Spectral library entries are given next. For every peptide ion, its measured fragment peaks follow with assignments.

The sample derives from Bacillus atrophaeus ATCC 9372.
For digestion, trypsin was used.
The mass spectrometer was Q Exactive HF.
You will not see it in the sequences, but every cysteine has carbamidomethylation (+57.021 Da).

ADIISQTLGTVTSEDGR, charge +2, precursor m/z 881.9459
mz:129.102 | y:48;
mz:130.065 | y:16;
mz:136.076 | y:25;
mz:147.112 | y:9;
mz:159.091 | y:18;
mz:175.119 | y:22 | label:y1+;
mz:183.112 | y:10;
mz:200.139 | y:26;
mz:228.133 | y:18;
mz:232.140 | y:30 | label:y2+;
mz:272.161 | y:9 | label:a3+;
mz:285.157 | y:9;
mz:300.155 | y:53 | label:b3+;
mz:324.130 | y:10;
mz:369.178 | y:10;
mz:395.167 | y:11;
mz:413.242 | y:9 | label:b4+;
mz:508.249 | y:9;
mz:552.275 | y:11;
mz:563.241 | y:14 | label:y5+;
mz:636.348 | y:19;
mz:664.291 | y:34 | label:y6+;
mz:711.360 | y:11 | label:b7-H2O+;
mz:763.359 | y:14 | label:y7+;
mz:864.413 | y:26 | label:y8+;
mz:921.427 | y:100 | label:y9+;
mz:966.463 | y:23;
mz:1034.509 | y:48 | label:y10+;
mz:1040.574 | y:25;
mz:1103.519 | y:11;
mz:1129.541 | y:9;
mz:1130.547 | y:10;
mz:1135.554 | y:43 | label:y11+;
mz:1184.628 | y:36;
mz:1185.612 | y:9;
mz:1263.615 | y:16 | label:y12+;
mz:1332.634 | y:17 | label:y13-H2O+;
mz:1340.708 | y:13;
mz:1350.641 | y:59 | label:y13+;
mz:1428.665 | y:9
How sure: 99%